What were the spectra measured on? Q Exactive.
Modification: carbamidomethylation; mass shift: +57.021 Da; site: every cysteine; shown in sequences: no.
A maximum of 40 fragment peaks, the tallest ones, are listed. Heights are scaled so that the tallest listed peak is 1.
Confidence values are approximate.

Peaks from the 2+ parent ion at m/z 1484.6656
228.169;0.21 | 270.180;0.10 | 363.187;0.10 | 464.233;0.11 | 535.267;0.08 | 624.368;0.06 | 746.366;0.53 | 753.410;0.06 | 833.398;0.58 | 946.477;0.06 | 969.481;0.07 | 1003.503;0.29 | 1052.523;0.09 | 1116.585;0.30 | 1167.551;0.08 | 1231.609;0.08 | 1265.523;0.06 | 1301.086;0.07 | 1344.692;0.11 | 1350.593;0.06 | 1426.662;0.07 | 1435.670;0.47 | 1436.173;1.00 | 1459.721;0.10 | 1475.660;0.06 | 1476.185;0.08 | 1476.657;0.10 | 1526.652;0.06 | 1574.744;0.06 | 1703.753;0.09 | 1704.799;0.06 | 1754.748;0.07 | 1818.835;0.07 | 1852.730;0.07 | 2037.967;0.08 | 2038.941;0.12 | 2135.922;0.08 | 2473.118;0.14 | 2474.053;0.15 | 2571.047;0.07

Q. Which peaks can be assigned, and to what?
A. 363.187 is y3 +SEK, 464.233 is y4 +T, 535.267 is y5 +A, 746.366 is y7 +PN, 833.398 is y8 +S, 946.477 is y9 +I, 1003.503 is y10 +G, 1116.585 is y11 +L, 1231.609 is y12 +D, 1344.692 is y13 +L, 1459.721 is y14 +D, 1574.744 is y15 +D, 1818.835 is y17 +DE, 2571.047 is y23, 270.180 is b3 +GIV, 624.368 is b6 +KPE, 753.410 is b7 +E, 969.481 is b9 +SE, 1265.523 is b11 +T[+79.9663]D, 1852.730 is b16, 2135.922 is b19 +LGI, 1301.086 is y24-H3PO4(2+), 1052.523 is b10-H3PO4, 1167.551 is b11-H3PO4, 1526.652 is b14-H3PO4, 1754.748 is b16-H3PO4, 2037.967 is b19-H3PO4, 1435.670 is precursor-H3PO4(2+), 1475.660 is precursor-H2O(2+), 228.169 is int(VK), 1436.173 is precursor-H3PO4(2+) M+1, 1476.185 is precursor-H2O(2+) M+1, 2038.941 is b19-H3PO4 M+1

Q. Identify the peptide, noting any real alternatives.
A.
- GIVKPEESET[+79.9663]DEDDLDLGISPNATSEK	highly likely, 85%
- GIVKPEES[+79.9663]ETDEDDLDLGISPNATSEK	less likely, 15%
Localization is not certain.

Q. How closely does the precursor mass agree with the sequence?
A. Calc. m/z 1484.6634, error +1.5 ppm.

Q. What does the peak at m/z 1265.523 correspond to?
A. m/z: 1265.523 | Ion: b11 | Description: the first 11 residues (GIVKPEESETD), charge 1+

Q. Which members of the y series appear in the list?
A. y3, y4, y5, y7, y8, y9, y10, y11, y12, y13, y14, y15, y17 and y23.